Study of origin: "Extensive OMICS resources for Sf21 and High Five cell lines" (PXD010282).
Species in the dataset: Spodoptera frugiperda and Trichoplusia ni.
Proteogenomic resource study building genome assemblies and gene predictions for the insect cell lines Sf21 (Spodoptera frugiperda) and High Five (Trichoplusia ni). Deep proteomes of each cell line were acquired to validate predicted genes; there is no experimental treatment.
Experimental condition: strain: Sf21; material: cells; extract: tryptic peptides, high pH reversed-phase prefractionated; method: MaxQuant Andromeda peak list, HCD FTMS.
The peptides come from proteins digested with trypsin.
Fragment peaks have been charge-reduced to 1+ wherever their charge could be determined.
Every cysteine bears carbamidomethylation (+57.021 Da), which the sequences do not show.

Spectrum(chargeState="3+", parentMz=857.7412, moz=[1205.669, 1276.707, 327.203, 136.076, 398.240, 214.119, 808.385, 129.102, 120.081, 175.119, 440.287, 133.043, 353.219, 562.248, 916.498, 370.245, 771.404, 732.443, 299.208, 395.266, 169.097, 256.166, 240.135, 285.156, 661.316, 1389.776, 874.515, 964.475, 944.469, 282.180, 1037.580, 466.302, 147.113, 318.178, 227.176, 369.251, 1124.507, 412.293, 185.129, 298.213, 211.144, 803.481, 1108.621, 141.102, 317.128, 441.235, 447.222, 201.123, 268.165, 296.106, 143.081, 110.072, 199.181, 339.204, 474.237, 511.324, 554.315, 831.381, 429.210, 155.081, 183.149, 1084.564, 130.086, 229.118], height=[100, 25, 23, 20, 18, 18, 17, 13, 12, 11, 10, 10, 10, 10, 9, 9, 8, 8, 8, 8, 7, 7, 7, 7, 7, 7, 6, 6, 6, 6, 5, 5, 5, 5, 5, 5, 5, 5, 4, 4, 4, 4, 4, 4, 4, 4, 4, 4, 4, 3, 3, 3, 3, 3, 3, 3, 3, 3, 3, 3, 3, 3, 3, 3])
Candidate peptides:
1. EKPTEILLCYAECGVFVDENGK (confidence 0.90)
Modifications: only the fixed ones | Elemental formula: C112H175N27O38S2 | Calculated mass: 2570.2033 Da | Precursor mass error: -0.6 ppm | Share of listed intensity explained: 31% | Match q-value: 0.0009 | Neutral mass: 2570.202 Da
Labelled peaks: 147.11 -> y(1); 318.18 -> y(3); 447.22 -> y(4); 562.25 -> y(5); 661.32 -> y(6); 808.39 -> y(7); 964.48 -> y(9); 1124.51 -> y(10); 1084.56 -> b(9); 129.10 -> y(1)-H2O; 130.09 -> y(1)-NH3; 429.21 -> y(4)-H2O; 240.14 -> b(2)-H2O; 169.10 -> b(3)-H2O 2+; 327.20 -> a(3); 317.13 -> internal-CGV; 441.24 -> internal-PTEI; 554.32 -> internal-PTEIL; 120.08 -> Imm-F; 133.04 -> Imm-C(cam); 136.08 -> Imm-Y